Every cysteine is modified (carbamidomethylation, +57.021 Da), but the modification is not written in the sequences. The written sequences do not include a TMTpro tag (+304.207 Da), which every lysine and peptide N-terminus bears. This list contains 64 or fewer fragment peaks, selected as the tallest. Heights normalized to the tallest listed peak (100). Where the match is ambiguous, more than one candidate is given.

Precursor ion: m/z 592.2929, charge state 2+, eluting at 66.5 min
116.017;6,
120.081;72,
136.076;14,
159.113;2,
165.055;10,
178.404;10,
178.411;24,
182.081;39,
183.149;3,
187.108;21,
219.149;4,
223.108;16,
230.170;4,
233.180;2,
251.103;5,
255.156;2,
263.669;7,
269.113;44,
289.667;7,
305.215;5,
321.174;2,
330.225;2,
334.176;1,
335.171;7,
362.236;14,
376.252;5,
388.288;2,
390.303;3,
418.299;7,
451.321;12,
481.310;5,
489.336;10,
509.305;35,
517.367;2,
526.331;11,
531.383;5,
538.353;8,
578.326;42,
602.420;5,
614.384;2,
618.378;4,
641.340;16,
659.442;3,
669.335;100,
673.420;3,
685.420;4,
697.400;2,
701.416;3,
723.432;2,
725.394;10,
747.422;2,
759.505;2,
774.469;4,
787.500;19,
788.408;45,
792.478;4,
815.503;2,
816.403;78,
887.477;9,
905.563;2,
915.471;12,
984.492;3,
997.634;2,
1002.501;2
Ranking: {"GFCFVSY": "very strong"}
Modified residues: only the fixed ones | Chemical formula: C50[13C]7H79N9[15N]2O14S | Error: +0.7 ppm | Explained intensity: 65% | Cleavages seen: 6 of 6 | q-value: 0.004 | Specificity: one end was not made by the enzyme
Identified fragments: 182.081 [y1], 269.113 [y2], 362.236 [b1], 509.305 [b2], 669.335 [b3], 816.403 [b4], 915.471 [b5], 1002.501 [b6], 251.103 [y2-H2O], 984.492 [b6-H2O], 481.310 [a2], 641.340 [a3], 788.408 [a4], 887.477 [a5], 159.113 [int VS-CO], 187.108 [int VS], 334.176 [int FVS], 120.081 [imm F], 136.076 [imm Y], 305.215 [whole tag]

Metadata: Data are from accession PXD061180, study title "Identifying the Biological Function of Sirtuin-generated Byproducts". The sample was obtained from Homo sapiens. Sample details: strain: HCT116; material: cell lysate; extract: soluble fraction after 48-58 °C heat gradient; multiplexed treatments: water control, O-acetyl-ADP-ribose, ADP-ribose, nicotinamide, NAD, AMP (1 mM each). Proteins were subjected to digestion with trypsin. Fragmentation: HCD; instrument: Orbitrap Fusion Lumos.